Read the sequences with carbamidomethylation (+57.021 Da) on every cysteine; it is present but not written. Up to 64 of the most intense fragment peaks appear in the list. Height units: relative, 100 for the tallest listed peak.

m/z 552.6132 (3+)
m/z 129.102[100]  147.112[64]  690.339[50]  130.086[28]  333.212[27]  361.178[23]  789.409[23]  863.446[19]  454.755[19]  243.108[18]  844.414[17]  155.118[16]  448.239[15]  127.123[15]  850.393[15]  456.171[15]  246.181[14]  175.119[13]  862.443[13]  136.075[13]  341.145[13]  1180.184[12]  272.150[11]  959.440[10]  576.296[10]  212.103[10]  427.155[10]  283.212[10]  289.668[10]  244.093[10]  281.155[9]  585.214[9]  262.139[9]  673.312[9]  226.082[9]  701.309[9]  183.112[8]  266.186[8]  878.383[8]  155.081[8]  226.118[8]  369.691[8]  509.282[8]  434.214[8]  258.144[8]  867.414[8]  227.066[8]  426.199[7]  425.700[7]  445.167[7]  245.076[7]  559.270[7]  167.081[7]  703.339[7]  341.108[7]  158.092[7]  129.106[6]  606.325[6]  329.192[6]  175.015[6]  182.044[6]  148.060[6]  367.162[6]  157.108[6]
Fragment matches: y1 +K (147.112) | y2 +V (246.181) | y3 +S (333.212) | y4 +D (448.239) | y5 +Q (576.296) | y6 +N (690.339) | y7 +V (789.409) | b1 +[Delta:H(2)C(2)]-K (155.118) | b2 +K (283.212) | b6++ (369.691) | b7 +E (867.414) | b7++ (434.214) | y1-H2O (129.102) | y1-NH3 (130.086) | y5-NH3 (559.270) | y6-NH3 (673.312) | b2-NH3 (266.186) | b5-NH3 (606.325) | b6-NH3++ (361.178) | b7-NH3 (850.393) | b7-NH3++ (425.700) | a1 (127.123) | int. PN (212.103) | int. NE-H2O (226.082) | int. ED-H2O (227.066) | int. NQ (243.108) | int. NE (244.093) | int. ED (245.076) | int. PNE (341.145) | int. NQDS (445.167) | int. PNED (456.171) | int. PNEDE (585.214) | b7-NH3++ isotope (426.199)
Peptide candidates:
#1 [Delta:H(2)C(2)]-KKPNEDEVNQDSVK: 90%
Intensity explained: 67%
Organism: Homo sapiens
Measured neutral mass: 1654.818 Da
Stretches of unproven order: P3-D6

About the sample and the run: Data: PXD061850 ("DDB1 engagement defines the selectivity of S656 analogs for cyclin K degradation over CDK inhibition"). Sample origin: Homo sapiens. OCI-AML5 cells treated with DMSO or 8 µM S656 for 5 h, lysed in Triton X-100 buffer, trypsin digested; Q Exactive HF with FAIMS stepping six compensation voltages, m/z 540-661 window; PEAKS X Pro and DEP analysis. Experimental condition: strain: OCI-AML5; material: cells. Digestion: trypsin. The spectra come from Q Exactive HF, and fragmentation was by HCD.